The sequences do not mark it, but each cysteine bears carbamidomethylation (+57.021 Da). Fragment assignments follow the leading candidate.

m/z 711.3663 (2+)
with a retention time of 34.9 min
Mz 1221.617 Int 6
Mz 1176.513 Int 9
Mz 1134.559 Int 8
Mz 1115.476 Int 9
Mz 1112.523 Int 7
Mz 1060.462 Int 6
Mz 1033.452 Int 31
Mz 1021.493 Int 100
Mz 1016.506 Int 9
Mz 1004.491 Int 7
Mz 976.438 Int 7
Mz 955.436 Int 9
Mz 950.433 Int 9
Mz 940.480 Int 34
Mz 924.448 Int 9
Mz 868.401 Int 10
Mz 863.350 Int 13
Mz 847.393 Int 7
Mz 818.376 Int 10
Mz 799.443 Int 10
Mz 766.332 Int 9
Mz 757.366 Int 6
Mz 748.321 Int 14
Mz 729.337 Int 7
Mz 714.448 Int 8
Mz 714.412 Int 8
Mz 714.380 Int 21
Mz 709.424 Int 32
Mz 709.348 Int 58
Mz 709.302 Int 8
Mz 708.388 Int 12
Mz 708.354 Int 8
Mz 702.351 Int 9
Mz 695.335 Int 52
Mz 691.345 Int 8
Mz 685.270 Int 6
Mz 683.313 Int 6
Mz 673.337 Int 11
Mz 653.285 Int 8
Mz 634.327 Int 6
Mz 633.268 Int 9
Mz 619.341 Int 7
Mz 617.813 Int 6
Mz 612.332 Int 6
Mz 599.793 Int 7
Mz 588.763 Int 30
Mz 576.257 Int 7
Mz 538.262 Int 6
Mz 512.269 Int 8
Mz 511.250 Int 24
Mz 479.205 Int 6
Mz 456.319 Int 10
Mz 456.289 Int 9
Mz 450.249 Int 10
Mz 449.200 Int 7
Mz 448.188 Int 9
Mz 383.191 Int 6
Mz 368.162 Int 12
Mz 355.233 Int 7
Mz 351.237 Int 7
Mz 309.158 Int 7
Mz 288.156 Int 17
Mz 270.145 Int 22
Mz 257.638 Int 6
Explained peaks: 695.335 [y(6)+], 924.448 [y(8)+ +TQ], 1021.493 [y(9)+ +P], 511.250 [y(9)++], 1134.559 [y(10)+ +L], 1221.617 [y(11)+ +S], 288.156 [b(3)+ +SIS], 270.145 [b(3)-H2O+], 702.351 [prec-H2O++], 538.262 [int. PTQPN]
Peptide: SISLPTQPNYSSK (strong, 85%)
Mods: none; Calculated mass: 1420.7198 Da; Share of listed intensity explained: 30%; Backbone bonds with an ion: 5 of 12; Neutral mass: 1420.718 Da; Residues whose order the peaks leave open: S1-I2, T6-Q7, P8-K13

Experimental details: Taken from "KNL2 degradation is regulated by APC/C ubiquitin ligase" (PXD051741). Source species: Arabidopsis thaliana. Sample conditions: extract: IgG bead affinity purification, in-gel tryptic digest. Digestion of the proteins employed trypsin. Analysis was carried out on maXis.